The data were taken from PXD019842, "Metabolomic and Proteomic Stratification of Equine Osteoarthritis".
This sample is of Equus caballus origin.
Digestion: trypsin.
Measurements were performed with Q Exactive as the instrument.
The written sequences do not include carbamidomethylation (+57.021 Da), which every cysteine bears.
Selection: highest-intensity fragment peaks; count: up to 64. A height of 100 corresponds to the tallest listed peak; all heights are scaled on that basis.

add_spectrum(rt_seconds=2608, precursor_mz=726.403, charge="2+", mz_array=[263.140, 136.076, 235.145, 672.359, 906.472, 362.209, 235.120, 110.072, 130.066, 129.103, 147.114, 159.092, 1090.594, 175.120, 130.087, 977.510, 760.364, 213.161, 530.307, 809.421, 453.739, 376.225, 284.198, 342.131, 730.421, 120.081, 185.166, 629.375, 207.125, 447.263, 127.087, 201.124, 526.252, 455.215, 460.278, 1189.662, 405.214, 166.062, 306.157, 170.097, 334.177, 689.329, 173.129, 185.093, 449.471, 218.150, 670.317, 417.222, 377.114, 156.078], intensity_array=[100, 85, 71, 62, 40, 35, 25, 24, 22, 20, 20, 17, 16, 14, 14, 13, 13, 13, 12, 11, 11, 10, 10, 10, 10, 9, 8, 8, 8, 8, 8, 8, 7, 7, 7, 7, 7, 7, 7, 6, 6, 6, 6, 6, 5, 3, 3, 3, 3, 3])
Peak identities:
ion	m/z
y1	147.114
y2	218.150
y4	460.278
y6	672.359
y7	809.421
y7(2+)	405.214
y8	906.472
y8(2+)	453.739
y9	977.510
y10	1090.594
y11	1189.662
b2	263.140
b3	362.209
y1-H2O	129.103
y1-NH3	130.087
y2-NH3	201.124
a2	235.145
internal VL-CO	185.166
internal PH-CO	207.125
internal VL	213.161
internal PH	235.120
internal VLA	284.198
internal APH	306.157
internal PDE	342.131
internal YVL	376.225
internal YVLA	447.263
internal PDEL	455.215
internal PDELA	526.252
internal PHPDEL	689.329
immonium H	110.072
immonium Y	136.076
Match: VYVLAPHPDELAK [99%]
Elemental formula: C68H106N16O19; Matched intensity: 81%; Bonds covered: 9 of 12; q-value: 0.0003; Protein: Immunoglobulin heavy constant mu (IGHM, H9GZQ9); Location: 355-367; Taxon: Equus caballus; Neutral mass: 1450.791 Da; Specificity: one end was not made by the enzyme; Residues whose order the peaks leave open: V1-Y2, P8-D9, E10-L11